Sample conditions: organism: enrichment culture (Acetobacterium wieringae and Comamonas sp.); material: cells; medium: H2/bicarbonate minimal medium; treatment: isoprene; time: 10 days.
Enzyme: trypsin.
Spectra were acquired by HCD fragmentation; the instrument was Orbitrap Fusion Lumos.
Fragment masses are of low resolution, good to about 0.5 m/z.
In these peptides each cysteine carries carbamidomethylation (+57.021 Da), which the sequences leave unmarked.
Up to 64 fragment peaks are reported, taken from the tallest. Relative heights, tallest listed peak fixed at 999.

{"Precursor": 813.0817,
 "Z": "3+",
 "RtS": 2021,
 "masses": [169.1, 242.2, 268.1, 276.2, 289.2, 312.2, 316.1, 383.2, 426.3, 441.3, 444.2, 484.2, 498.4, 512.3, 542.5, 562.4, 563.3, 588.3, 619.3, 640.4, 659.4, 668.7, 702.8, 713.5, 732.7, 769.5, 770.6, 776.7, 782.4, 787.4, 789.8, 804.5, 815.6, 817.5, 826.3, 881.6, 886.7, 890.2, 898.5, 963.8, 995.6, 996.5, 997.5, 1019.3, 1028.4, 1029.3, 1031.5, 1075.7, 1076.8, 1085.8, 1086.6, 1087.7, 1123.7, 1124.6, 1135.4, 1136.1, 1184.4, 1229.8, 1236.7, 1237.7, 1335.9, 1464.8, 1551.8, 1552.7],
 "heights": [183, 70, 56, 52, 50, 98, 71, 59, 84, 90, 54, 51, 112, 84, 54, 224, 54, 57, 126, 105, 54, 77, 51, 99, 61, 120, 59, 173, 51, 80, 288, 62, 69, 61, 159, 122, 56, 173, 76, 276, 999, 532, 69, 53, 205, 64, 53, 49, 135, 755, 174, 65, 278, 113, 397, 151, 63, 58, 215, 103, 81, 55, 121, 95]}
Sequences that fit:
1. APVDEFQVSEVIKPEETIHGGR [confident]
Modified residues: none; Elemental formula: C107H169N29O36; Monoisotopic mass: 2436.2285 Da; Precursor error: -2.1 ppm; Intensity explained: 75%; Bond coverage: 18 of 21; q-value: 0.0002
Fragment ions: 289.2 = y3 | 426.3 = y4 | 640.4 = y6 | 769.5 = y7 | 898.5 = y8 | 995.6 = y9 | 498.4 = y9^2 | 1123.7 = y10 | 562.4 = y10^2 | 1236.7 = y11 | 619.3 = y11^2 | 1335.9 = y12 | 668.7 = y12^2 | 1464.8 = y13 | 1551.8 = y14 | 776.7 = y14^2 | 890.2 = y16^2 | 963.8 = y17^2 | 1028.4 = y18^2 | 1085.8 = y19^2 | 1135.4 = y20^2 | 789.8 = y21^3 | 169.1 = b2 | 268.1 = b3 | 383.2 = b4 | 512.3 = b5 | 787.4 = b7 | 886.7 = b8 | 484.2 = a5 | 826.3 = y15^2 or b15-18^2 | 996.5 = y9 iso1 | 1124.6 = y10 iso1 | 1237.7 = y11 iso1 | 1552.7 = y14 iso1